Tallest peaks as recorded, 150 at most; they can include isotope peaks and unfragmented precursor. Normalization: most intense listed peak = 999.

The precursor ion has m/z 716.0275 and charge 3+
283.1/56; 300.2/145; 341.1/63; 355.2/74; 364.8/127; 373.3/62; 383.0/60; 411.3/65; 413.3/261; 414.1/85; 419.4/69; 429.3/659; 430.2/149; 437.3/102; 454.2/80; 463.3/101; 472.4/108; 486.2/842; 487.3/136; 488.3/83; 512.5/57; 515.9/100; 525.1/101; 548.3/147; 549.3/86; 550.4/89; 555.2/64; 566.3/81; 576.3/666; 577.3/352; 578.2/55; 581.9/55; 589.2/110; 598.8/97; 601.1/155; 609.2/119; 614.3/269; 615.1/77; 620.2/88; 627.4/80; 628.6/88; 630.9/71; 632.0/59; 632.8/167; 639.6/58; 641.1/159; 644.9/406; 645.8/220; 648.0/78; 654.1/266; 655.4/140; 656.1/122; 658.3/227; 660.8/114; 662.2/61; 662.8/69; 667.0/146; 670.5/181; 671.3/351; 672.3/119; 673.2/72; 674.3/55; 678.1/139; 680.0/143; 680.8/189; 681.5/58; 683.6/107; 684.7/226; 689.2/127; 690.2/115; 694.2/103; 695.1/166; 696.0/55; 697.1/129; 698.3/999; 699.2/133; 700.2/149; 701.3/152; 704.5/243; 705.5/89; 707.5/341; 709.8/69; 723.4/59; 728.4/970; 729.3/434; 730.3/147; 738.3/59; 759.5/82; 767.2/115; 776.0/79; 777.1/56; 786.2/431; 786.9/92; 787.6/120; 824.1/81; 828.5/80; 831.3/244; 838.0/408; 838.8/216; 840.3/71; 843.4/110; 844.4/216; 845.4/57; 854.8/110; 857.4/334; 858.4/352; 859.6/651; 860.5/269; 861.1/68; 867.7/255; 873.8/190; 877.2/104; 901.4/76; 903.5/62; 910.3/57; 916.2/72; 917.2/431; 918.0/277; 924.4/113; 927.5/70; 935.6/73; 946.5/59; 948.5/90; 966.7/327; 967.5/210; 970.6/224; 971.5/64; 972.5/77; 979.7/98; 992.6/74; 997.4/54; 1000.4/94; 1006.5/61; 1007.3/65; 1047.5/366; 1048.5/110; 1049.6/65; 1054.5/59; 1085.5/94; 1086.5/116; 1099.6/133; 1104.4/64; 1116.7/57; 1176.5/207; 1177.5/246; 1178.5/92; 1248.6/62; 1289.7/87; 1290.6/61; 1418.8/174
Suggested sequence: WLLYPM(+15.99)QVELEGGQGPGQK
Assignment confidence: near certain, 99%
Explained intensity: 33%
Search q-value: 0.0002
Protein match: Integrin alpha-7 (ITGA7, Q13683)
Organism: Homo sapiens
Interpreted peaks:
- 429.3: y4
- 486.2: y5 +G
- 614.3: y6 +Q
- 671.3: y7 +G
- 728.4: y8 +G
- 857.4: y9 +E
- 1099.6: y11 +EL
- 550.4: y11^2+
- 786.2: y15^2+
- 924.4: y17^2+ +LY
- 300.2: b2 +WL
- 413.3: b3 +L
- 576.3: b4 +Y
- 948.5: b7 +PM(+15.99)Q
- 1047.5: b8 +V
- 1176.5: b9 +E
- 1289.7: b10 +L
- 709.8: b11^2+ +E
- 859.6: b15^2+
- 1000.4: b18^2+ +PGQ
- 548.3: a4
- 414.1: b3 iso1
- 430.2: y4 iso1
- 487.3: y5 iso1
- 672.3: y7 iso1
- 729.3: y8 iso1
- 1048.5: b8 iso1
- 1290.6: b10 iso1

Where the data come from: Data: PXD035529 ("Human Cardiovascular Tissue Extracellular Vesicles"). The sample: organism: Homo sapiens; material: carotid artery tissue extracellular vesicles. The proteins underwent trypsin digestion. The instrument in this experiment was Orbitrap Fusion Lumos; ions were fragmented by CID. MS2 resolution: low (0.5 m/z tolerance).